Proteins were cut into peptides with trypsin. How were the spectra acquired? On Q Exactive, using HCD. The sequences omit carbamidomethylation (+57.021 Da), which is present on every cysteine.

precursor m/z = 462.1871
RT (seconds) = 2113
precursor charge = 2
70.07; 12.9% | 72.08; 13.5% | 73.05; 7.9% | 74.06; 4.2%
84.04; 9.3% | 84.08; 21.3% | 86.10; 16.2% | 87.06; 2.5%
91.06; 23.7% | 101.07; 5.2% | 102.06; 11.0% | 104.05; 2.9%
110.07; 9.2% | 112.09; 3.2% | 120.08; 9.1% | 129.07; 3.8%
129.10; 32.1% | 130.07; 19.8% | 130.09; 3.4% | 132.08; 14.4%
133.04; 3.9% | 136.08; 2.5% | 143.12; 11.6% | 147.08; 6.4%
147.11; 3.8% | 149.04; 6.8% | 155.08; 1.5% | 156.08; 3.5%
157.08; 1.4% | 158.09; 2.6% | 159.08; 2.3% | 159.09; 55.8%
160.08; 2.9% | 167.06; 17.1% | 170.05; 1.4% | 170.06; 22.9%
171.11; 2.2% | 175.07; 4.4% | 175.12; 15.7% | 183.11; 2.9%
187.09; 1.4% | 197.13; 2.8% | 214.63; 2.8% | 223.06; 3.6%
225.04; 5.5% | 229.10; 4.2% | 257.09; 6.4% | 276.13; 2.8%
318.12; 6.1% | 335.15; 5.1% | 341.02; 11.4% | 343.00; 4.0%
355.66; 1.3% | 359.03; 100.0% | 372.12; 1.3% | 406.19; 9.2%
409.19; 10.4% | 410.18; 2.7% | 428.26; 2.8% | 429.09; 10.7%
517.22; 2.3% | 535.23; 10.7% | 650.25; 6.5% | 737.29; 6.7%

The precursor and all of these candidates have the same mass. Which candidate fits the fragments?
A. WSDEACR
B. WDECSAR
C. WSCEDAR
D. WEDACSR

Selected: A, WSDEACR. b and y ions matched to peaks: 6 for A, 2 for B, 3 for C and 2 for D.

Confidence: high
Fragment ions: immonium E-H2O 84.04; immonium E 102.06; immonium R-NH3 112.09; immonium C(cam) 133.04; y1-NH3 158.09; immonium W 159.09; y1 175.12; y2-NH3 318.12; y2 335.15; y3 406.19; y4-H2O 517.22; y4 535.23; y5 650.25; y6 737.29